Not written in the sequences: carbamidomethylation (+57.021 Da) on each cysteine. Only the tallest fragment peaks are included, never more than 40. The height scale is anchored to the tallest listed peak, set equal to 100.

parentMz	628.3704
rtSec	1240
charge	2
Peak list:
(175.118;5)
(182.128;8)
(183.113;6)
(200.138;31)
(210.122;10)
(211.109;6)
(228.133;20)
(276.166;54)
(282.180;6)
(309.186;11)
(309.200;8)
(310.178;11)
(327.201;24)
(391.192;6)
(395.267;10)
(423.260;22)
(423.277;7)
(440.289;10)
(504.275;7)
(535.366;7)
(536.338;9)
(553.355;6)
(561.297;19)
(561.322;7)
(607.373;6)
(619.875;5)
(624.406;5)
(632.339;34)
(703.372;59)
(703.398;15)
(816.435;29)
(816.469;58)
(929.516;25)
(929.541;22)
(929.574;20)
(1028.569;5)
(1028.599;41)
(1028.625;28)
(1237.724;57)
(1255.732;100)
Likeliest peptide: QVVILAAGLDTR - almost certain, 99%
Mods: none
Formula: C55H98N16O17
Calculated monoisotopic mass: 1254.7296 Da
Error: -2.7 ppm
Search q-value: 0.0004
Precursor neutral mass: 1254.726 Da
Residues the ladder does not order: Q1-V2
What each peak is: 175.118 = y1; 200.138 = a2; 210.122 = b2-H2O; 211.109 = b2-NH3; 228.133 = b2; 276.166 = y2; 309.186 = b3-H2O; 310.178 = b3-NH3; 327.201 = b3; 391.192 = y3; 423.260 = b4-NH3; 440.289 = b4; 504.275 = y4; 535.366 = b5-H2O; 536.338 = b5-NH3; 561.297 = y5; 607.373 = b6-NH3; 624.406 = b6; 632.339 = y6; 703.372 = y7; 929.541 = y9; 1028.599 = y10; 1255.732 = precursor

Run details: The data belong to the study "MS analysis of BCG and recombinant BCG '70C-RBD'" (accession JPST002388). Experimental condition: organism: Mycobacterium bovis BCG; medium: Sauton medium; extract: SDS-PAGE gel band, in-gel trypsin digest. Protease used: trypsin. Instrument: TripleTOF 5600.